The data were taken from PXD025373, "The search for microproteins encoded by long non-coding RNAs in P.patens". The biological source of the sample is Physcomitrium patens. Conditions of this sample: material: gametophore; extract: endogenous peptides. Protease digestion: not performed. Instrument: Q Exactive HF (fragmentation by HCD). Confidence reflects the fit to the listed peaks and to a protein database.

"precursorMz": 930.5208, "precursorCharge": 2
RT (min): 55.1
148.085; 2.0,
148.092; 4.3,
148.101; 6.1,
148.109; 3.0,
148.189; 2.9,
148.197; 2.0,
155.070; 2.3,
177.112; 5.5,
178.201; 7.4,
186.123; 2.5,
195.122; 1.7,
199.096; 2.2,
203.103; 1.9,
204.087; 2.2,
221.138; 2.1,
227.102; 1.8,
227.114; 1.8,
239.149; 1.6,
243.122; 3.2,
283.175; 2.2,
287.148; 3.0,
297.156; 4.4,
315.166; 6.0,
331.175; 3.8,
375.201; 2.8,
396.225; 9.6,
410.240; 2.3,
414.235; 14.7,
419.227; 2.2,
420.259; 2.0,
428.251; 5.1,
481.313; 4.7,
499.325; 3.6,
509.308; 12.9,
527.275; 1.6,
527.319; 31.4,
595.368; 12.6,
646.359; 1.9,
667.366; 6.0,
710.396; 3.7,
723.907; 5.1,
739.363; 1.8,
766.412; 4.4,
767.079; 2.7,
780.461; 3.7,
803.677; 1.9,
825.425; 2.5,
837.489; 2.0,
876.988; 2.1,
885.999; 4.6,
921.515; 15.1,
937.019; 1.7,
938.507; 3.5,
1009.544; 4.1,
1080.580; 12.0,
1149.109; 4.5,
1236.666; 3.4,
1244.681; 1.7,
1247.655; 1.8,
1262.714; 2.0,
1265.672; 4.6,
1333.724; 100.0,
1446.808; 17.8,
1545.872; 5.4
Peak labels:
ion	m/z
int GK	186.12
y2	227.11
b3-H2O	297.16
b3	315.17
b4-H2O	396.23
b4	414.24
a5	499.33
b5-H2O	509.31
b5	527.32
y5	595.37
y13^2	667.37
y6	710.40
y14^2	723.91
b8	780.46
y7	825.43
y16^2	837.49
b17-H2O^2	876.99
b17^2	886.00
p-H2O^2	921.52
y8	938.51
y9	1009.54
y10	1080.58
y12	1236.67
b13-H2O	1247.66
b13	1265.67
y13	1333.72
y14	1446.81
y15	1545.87
Match: EGKVLPGVAALDDVRIHA
Confidence in the match: almost certain
Formula: C82H138N24O25
Calculated mass: 1859.0265 Da
Error: +0.3 ppm
Bonds covered: 13 of 17
Observed mass: 1859.027 Da
Order not fixed by the main ion series: E1-G2, G7-V8, V14-I16